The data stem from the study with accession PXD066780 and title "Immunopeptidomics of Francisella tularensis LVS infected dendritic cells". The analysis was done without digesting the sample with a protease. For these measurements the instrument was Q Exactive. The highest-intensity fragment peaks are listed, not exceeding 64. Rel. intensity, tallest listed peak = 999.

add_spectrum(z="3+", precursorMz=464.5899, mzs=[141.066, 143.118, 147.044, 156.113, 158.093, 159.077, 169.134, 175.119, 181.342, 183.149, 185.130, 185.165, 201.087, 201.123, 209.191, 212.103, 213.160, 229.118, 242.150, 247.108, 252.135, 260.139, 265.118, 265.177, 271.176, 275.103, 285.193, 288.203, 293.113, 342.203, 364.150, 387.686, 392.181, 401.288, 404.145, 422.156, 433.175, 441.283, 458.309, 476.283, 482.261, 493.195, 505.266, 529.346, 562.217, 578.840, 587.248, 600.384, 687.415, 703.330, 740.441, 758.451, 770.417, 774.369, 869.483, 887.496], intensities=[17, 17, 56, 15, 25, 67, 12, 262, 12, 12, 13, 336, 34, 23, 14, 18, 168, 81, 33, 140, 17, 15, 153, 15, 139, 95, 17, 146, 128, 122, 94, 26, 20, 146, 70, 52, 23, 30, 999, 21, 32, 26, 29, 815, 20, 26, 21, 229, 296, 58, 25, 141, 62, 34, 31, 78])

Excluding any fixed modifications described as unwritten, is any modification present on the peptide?
No modification to report.

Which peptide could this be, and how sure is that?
{"LVEYEASAAGLIR": 0.99}

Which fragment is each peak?
175.119,y1
288.203,y2
401.288,y3
458.309,y4
529.346,y5
265.177,y5^2+
600.384,y6
687.415,y7
758.451,y8
887.496,y9
213.160,b2
342.203,b3
505.266,b4
158.093,y1-NH3
271.176,y2-NH3
441.283,y4-NH3
740.441,y8-H2O
869.483,y9-H2O
774.369,b7-H2O
185.165,a2
141.066,int. AS-H2O
159.077,int. AS
201.087,int. EA
201.123,int. VE-CO
229.118,int. VE
242.150,int. AGL
265.118,int. EY-CO
275.103,int. EY-H2O
293.113,int. EY
364.150,int. YEA
392.181,int. VEY
404.145,int. EYE-H2O
422.156,int. EYE
493.195,int. EYEA

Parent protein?
Dipeptidyl peptidase 3 (Dpp3, Q99KK7, Mus musculus), residues 686 to 698.

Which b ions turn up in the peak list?
b2, b3 and b4.

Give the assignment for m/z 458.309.
The ion y4 gives the peak at m/z 458.309; it corresponds to the last 4 residues (GLIR), charge 1+.

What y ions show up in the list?
y1, y2, y3, y4, y5, y6, y7, y8 and y9.